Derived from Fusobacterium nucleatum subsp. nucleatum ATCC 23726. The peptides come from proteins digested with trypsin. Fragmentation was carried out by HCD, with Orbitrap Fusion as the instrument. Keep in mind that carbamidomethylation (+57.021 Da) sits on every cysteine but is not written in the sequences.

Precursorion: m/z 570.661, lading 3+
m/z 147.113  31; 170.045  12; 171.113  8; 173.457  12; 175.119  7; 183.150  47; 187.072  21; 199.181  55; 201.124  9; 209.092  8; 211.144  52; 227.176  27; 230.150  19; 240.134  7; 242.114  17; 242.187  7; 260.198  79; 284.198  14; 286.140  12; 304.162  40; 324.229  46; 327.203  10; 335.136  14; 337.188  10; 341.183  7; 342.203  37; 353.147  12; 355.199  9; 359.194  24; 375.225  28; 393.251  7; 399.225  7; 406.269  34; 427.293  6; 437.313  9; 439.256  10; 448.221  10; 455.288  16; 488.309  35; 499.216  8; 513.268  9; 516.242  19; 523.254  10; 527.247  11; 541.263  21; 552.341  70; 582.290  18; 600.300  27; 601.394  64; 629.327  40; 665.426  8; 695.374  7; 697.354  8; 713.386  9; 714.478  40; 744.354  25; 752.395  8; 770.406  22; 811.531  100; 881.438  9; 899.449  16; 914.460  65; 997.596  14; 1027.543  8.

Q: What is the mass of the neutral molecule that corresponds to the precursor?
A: The calculation (m/z − 1.00728) × 3 returns 1708.961 Da.

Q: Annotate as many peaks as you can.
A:
mz,ion
147.113,y1 +K
260.198,y2 +I
375.225,y3 +D
488.309,y4 +L
601.394,y5 +L
714.478,y6 +L
811.531,y7 +P
406.269,y7 2+
997.596,y9 +GE
230.150,b2 +TK
359.194,b3 +E
513.268,b5 +PG
600.300,b6 +S
713.386,b7 +L
770.406,b8 +G
899.449,b9 +E
242.187,y2-H2O
341.183,b3-H2O
582.290,b6-H2O
695.374,b7-H2O
752.395,b8-H2O
881.438,b9-H2O
171.113,int. LG
183.150,int. PL-CO
187.072,int. GE
201.124,int. SL
211.144,int. PL
242.114,int. PGS
324.229,int. PLL
337.188,int. KEP-H2O
342.203,int. LLD
355.199,int. KEP
437.313,int. PLLL
455.288,int. LLLD
541.263,int. PGSLGE
552.341,int. PLLLD
665.426,int. PLLLDI

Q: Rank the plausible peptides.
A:
1. TKEPGSLGEPLLLDIK, 0.99
Probably mixed in: LLGLDLPDER/2 at m/z 570.82, with y1 175.119, b2 227.176, b3 284.198, y2 304.162, y4 516.242, y5 629.327, y6 744.354, y8 914.460, y9 1027.543